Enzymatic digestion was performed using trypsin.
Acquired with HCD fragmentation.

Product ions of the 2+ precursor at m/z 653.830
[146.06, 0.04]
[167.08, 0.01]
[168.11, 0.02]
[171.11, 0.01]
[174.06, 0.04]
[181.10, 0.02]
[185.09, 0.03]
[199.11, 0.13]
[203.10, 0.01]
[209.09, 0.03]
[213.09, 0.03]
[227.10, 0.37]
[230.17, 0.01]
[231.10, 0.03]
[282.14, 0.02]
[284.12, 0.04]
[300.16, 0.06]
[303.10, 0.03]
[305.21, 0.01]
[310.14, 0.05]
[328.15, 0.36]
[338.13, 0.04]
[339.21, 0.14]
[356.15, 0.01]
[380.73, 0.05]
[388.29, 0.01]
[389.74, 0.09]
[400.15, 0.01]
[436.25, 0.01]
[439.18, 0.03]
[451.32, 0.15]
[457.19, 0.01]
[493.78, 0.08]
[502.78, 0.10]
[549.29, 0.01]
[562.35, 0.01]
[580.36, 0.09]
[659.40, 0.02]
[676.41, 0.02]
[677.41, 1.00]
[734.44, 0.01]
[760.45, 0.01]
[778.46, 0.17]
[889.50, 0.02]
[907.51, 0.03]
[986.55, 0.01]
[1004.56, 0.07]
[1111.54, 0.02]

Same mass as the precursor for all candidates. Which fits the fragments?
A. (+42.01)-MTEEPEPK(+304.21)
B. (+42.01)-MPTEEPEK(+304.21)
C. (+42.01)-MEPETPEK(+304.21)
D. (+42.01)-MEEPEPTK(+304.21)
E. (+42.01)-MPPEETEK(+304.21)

C fits best. Matching the b and y ions to the spectrum gives 3 for A, 4 for B, 11 for C, 7 for D and 3 for E.

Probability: 99%
Peak annotations: [(451.32, "y1 +K(+304.21)"), (580.36, "y2 +E"), (677.41, "y3 +P"), (778.46, "y4 +T"), (389.74, "y4^2+"), (907.51, "y5 +E"), (1004.56, "y6 +P"), (502.78, "y6^2+"), (174.06, "b1 +(+42.01)-M"), (303.10, "b2 +E"), (400.15, "b3 +P"), (562.35, "y2-H2O"), (659.40, "y3-H2O"), (760.45, "y4-H2O"), (380.73, "y4-H2O^2+"), (889.50, "y5-H2O"), (986.55, "y6-H2O"), (493.78, "y6-H2O^2+"), (146.06, "a1"), (171.11, "int(TP-CO)"), (181.10, "int(TP-H2O)"), (199.11, "int(TP)"), (203.10, "int(ET-CO)"), (209.09, "int(EP-H2O)"), (213.09, "int(ET-H2O)"), (227.10, "int(EP)"), (231.10, "int(ET)"), (310.14, "int(PET-H2O)"), (328.15, "int(PET)"), (338.13, "int(EPE-H2O)"), (356.15, "int(EPE)"), (457.19, "int(EPET)"), (305.21, "cleaved tag")]